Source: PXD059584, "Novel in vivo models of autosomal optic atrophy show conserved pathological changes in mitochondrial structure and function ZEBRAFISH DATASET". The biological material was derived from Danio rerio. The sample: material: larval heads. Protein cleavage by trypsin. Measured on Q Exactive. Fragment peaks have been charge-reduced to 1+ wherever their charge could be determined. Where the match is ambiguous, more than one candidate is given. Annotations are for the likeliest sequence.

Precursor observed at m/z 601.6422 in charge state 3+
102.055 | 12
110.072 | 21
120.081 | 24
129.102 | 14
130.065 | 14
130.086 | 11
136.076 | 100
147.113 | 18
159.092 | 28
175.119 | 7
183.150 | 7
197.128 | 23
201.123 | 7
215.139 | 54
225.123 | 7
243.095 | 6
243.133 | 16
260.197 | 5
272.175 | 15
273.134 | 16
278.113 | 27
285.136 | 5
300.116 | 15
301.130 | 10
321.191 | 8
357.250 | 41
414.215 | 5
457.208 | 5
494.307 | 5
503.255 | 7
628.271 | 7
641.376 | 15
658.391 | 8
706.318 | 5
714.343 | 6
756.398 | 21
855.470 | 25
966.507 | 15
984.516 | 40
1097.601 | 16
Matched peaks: 102.055 a1; 110.072 imm H; 120.081 imm F; 129.102 y1-H2O; 130.086 y1-NH3; 136.076 imm Y; 147.113 y1; 159.092 imm W; 215.139 a2; 225.123 b2-H2O; 243.133 b2; 260.197 y2; 273.134 int NW-CO; 278.113 int YN; 285.136 int FH; 301.130 int NW; 321.191 y5++; 357.250 y3; 414.215 int NWL; 494.307 y4; 641.376 y5; 706.318 b5; 756.398 y6; 855.470 y7; 966.507 y8-H2O; 984.516 y8; 1097.601 y9
Candidate: ELYNWLEVDFHPLK (99%)
PTMs: none
Chemical formula: C87H123N19O23
Share of listed intensity explained: 82%
Backbone bonds with an ion: 10 of 13
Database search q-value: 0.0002